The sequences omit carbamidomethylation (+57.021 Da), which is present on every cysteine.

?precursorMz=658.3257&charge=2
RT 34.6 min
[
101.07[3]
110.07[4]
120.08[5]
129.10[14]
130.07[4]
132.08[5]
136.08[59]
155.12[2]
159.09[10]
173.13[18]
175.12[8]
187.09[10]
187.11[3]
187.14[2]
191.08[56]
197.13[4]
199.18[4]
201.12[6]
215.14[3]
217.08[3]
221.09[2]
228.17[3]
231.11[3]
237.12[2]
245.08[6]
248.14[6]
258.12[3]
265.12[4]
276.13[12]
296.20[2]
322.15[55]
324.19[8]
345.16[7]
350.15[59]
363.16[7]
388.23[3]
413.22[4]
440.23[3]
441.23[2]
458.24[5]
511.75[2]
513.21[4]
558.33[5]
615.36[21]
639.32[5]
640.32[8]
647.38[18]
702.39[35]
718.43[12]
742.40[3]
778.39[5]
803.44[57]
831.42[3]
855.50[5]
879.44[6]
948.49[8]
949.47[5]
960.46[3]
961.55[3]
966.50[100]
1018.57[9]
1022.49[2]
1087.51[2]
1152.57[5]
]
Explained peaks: 175.12 (y1 +R), 388.23 (y3 +NV), 558.33 (y5 +GL), 615.36 (y6 +G), 702.39 (y7 +S), 803.44 (y8 +T), 966.50 (y9 +Y), 350.15 (b2 +YW), 513.21 (b3 +Y), 948.49 (y9-H2O), 949.47 (y9-NH3), 322.15 (a2), 237.12 (internal-YT-CO), 265.12 (internal-YT), 136.08 (imm. Y), 159.09 (imm. W)
Candidate: YWYTSGGLNVR (secure, 99%)
PTMs: none
Elemental formula: C61H86N16O17
Error: +0.9 ppm
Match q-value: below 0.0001
From protein: Family 31 glucosidase KIAA1161 (NEZAVI_LOCUS15008, A0A9P0HS96)
Taxon: Nezara viridula

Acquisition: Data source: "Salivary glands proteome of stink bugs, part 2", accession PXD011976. Species of origin: Nezara viridula. Salivary gland proteomes of two phytophagous stink bugs, the invasive brown marmorated stink bug and the native southern green stink bug, were characterised by LC-MS/MS to compare salivary protein functions relevant to plant-insect interactions. This part of the dataset holds the southern green stink bug sample. Salivary glands from four mature females dissected, crushed and sonicated in extraction buffer; reduced, alkylated, cleaned up with a 2D Clean-Up Kit, digested in solution with trypsin; LC-MS/MS on Q Exactive Plus, positive ion mode. Protein digestion was performed with trypsin. MS/MS acquired on Q Exactive Plus.